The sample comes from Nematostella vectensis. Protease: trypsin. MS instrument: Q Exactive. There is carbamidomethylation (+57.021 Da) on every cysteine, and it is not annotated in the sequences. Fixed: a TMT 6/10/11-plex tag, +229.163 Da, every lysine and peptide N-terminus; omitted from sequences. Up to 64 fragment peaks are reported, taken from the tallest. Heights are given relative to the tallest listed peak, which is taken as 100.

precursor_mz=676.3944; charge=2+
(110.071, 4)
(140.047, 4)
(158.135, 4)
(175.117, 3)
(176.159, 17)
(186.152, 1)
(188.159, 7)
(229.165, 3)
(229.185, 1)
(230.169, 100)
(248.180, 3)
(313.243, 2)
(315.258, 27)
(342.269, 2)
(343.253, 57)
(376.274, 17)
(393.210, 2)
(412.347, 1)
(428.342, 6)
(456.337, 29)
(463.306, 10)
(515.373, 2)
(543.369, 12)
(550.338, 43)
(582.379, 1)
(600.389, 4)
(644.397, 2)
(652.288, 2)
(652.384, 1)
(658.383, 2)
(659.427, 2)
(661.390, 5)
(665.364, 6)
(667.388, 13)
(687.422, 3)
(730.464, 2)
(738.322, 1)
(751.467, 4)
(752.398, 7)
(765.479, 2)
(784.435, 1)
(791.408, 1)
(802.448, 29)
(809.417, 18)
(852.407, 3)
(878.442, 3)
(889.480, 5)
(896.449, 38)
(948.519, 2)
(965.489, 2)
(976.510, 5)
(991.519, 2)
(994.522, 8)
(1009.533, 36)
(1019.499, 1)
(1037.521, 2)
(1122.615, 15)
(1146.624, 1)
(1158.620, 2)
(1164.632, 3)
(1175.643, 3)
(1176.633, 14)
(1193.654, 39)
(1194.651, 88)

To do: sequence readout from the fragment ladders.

The uncharged mass of the precursor at m/z 676.3944 (2+) is 1350.774 Da.

y series, reading in from the C-terminus, initial value water plus a proton (19.018):
y1 376.274: +357.256 = K(+229.16)
y2 463.306: +87.032 = S
y3 550.338: +87.032 = S
y4 665.364: +115.026 = D
y5 752.398: +87.034 = S
y6 809.417: +57.019 = G
y7 896.449: +87.032 = S
y8 1009.533: +113.084 = L/I
Going from the last y ion to the whole peptide (MH+): 342.25 = L/I with the terminal +229.16

Series: b; read from: N-terminus; start: a proton (1.007):
b1 343.253: +342.246 = L/I with the terminal +229.16
b2 456.337: +113.084 = L/I
b3 543.369: +87.032 = S
b4 600.389: +57.020 = G
b5 687.422: +87.033 = S
b6 802.448: +115.026 = D
b7 889.480: +87.032 = S
b8 976.510: +87.030 = S
MH+ - H2O - last b ion: 357.26 = K(+229.16)

Peptide match LLSGSDSSK; calc. mass 1350.776 Da. The masses do not tell L from I, so that choice is not read from the ladders.

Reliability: 0.99
Fragment assignments: whole tag (230.17); a1 (315.26); b1 (343.25); y1 (376.27); a2 (428.34); b2 (456.34); y2 (463.31); a3 (515.37); b3 (543.37); y3 (550.34); b4-H2O (582.38); b4 (600.39); a5 (659.43); y4 (665.36); precursor-H2O²⁺ (667.39); b5 (687.42); y5 (752.40); b6-H2O (784.44); y6-H2O (791.41); b6 (802.45); y6 (809.42); y7-H2O (878.44); b7 (889.48); y7 (896.45); a8 (948.52); b8 (976.51); y8-H2O (991.52); y8 (1009.53)